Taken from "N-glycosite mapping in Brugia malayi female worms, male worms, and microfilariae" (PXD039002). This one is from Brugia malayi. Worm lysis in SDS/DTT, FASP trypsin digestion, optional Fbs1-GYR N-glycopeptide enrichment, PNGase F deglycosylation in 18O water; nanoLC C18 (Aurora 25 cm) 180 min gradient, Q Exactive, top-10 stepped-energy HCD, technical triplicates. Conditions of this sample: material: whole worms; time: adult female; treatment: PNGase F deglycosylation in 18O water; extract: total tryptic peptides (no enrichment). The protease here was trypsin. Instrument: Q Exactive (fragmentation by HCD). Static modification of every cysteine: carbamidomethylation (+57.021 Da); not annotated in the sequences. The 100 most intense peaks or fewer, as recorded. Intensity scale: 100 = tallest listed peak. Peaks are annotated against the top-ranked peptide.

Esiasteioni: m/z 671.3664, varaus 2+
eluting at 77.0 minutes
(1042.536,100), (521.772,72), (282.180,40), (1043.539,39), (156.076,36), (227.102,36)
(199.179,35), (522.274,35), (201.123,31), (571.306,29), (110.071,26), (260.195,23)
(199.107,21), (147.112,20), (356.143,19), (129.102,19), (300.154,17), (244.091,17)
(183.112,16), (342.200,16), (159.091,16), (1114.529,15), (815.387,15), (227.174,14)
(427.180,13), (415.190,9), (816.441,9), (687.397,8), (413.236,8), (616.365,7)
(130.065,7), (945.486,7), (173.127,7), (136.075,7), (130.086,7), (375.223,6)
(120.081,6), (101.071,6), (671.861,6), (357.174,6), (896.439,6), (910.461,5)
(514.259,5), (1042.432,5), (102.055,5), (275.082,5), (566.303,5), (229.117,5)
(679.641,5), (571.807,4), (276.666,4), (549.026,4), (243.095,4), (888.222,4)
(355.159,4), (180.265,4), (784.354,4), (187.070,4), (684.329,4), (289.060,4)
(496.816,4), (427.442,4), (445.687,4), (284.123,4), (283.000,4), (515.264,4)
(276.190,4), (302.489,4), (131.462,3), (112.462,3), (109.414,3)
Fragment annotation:
147.11  y1
260.20  y2
375.22  y3
616.37  y5
687.40  y6
816.44  y7
945.49  y8
1042.54  y9
521.77  y9(2+)
571.31  y10(2+)
201.12  b2
129.10  y1-H2O
130.09  y1-NH3
183.11  b2-H2O
282.18  b3-H2O
173.13  a2
199.11  internal PE-CO
227.10  internal PE
229.12  internal DL
244.09  internal QD
356.14  internal PEE
357.17  internal IQD
427.18  internal PEEA
101.07  imm(Q)
102.06  imm(E)
522.27  y9(2+) isotope
571.81  y10(2+) isotope
1043.54  y9 isotope
Plausible peptides:
1. ISVPEEAIQDLK (0.99)
Modified residues: none; Calculated mass: 1340.7187 Da; Mass error: -0.4 ppm; Matched intensity: 63%; Backbone bonds with an ion: 9 of 11; Protein match: Epoxide hydrolase (Bm6095, A0A0I9NBD4); Taxon: Brugia malayi; Stretches of unproven order: I1-S2, I8-Q9